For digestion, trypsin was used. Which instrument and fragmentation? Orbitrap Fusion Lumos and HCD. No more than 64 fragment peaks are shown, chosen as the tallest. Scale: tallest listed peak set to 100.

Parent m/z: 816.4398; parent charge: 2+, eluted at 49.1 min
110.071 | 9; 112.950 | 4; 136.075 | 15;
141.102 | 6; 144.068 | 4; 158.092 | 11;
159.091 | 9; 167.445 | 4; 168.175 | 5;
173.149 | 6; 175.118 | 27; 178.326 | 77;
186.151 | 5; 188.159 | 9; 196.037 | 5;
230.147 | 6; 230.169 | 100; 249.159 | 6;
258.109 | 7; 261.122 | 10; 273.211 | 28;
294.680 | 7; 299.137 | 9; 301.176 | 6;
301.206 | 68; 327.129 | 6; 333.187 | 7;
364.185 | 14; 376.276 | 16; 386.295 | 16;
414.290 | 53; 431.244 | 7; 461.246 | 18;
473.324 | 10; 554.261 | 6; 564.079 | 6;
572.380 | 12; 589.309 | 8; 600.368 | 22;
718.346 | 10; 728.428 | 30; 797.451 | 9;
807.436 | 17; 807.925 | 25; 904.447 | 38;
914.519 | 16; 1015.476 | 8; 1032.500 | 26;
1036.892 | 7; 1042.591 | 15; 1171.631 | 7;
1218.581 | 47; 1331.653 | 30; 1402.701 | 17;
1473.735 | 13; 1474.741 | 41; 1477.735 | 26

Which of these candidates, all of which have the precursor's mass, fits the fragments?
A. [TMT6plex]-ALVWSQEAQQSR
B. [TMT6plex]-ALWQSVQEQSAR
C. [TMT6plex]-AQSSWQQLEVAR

Option B. b and y ion matches: 8 for A, 15 for B and 3 for C.

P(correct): 0.99
Fragment annotation: y1-NH3 = 158.092, immonium W = 159.091, y1 = 175.118, whole tag = 230.169, int(QE) = 258.109, a1 = 273.211, b1 = 301.206, y3 = 333.187, a2 = 386.295, b2 = 414.290, y4 = 461.246, a3 = 572.380, b3 = 600.368, y6 = 718.346, b4 = 728.428, b5-H2O = 797.451, prec-H2O²⁺ = 807.436, prec-NH3²⁺ = 807.925, y8 = 904.447, b6 = 914.519, y9-NH3 = 1015.476, y9 = 1032.500, b7 = 1042.591, b8 = 1171.631, y10 = 1218.581, y11 = 1331.653